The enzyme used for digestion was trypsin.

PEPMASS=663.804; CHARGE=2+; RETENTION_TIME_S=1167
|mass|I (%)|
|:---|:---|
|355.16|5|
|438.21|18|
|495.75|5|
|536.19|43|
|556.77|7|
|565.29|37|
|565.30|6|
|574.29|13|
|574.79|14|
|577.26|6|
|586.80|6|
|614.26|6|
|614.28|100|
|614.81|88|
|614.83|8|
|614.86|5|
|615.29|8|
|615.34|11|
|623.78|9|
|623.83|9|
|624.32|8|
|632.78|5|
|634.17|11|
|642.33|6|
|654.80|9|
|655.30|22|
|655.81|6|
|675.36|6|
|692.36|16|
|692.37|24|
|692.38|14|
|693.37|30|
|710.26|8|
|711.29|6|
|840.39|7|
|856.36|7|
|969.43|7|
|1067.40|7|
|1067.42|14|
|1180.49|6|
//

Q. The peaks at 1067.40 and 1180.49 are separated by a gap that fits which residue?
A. The gap comes to 113.09. The residue that fits is leucine or isoleucine (L/I), residue mass 113.08.

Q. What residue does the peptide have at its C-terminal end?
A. That is lysine (K).

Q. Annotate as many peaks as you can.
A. 438.21 y_7²⁺, 710.26 b_6, 1067.40 b_9, 1180.49 b_10, 840.39 b_8-H3PO4, 969.43 b_9-H3PO4, 614.81 prec-H3PO4²⁺, 654.80 prec-H2O²⁺, 655.30 prec-NH3²⁺

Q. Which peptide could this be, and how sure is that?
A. GRS(ph)AEEVEEIK - secure

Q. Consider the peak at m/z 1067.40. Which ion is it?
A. That peak, m/z 1067.40, is b_9: the first 9 residues (GRSAEEVEE), charge 1+.

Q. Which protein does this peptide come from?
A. Peptidyl-prolyl cis-trans isomerase-like 4 (PPIL4, Q8WUA2), residues 202 to 212.

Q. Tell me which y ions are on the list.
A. y7.

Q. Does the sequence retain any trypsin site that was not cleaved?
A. 1 skipped, after R2.